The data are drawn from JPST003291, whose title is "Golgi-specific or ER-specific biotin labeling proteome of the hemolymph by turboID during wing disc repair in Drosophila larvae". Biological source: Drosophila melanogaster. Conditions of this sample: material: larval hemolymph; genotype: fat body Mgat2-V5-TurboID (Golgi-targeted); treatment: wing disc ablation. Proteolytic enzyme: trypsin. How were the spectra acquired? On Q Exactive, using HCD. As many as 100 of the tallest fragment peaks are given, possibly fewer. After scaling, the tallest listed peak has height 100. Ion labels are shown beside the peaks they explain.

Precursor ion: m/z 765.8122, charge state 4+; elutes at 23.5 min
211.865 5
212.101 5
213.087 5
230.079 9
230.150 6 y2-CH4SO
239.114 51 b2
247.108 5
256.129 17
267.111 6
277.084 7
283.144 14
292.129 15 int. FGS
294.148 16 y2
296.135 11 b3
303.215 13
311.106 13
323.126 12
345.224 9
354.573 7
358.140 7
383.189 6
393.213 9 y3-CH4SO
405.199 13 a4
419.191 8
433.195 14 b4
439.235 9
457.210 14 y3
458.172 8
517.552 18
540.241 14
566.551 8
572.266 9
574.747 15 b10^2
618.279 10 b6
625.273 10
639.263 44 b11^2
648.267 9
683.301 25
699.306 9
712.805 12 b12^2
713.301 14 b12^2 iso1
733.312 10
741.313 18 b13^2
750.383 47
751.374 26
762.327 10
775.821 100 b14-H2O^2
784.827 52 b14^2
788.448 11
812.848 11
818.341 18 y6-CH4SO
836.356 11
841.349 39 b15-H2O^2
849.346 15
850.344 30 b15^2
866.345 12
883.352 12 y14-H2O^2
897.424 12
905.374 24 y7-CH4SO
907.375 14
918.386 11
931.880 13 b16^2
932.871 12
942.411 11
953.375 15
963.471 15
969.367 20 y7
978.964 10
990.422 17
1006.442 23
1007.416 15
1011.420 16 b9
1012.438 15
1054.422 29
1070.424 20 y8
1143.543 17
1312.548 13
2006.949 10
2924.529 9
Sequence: THGHGQTYEHEFGSMYQTSDYM[Oxidation]YM[Oxidation]K
Assignment confidence: 0.80
Alternatives: THGHGQTYEHEFGSM[Oxidation]YQTSDYMYM[Oxidation]K (0.20)
Same sequence; the site is what is uncertain.
Species: Drosophila melanogaster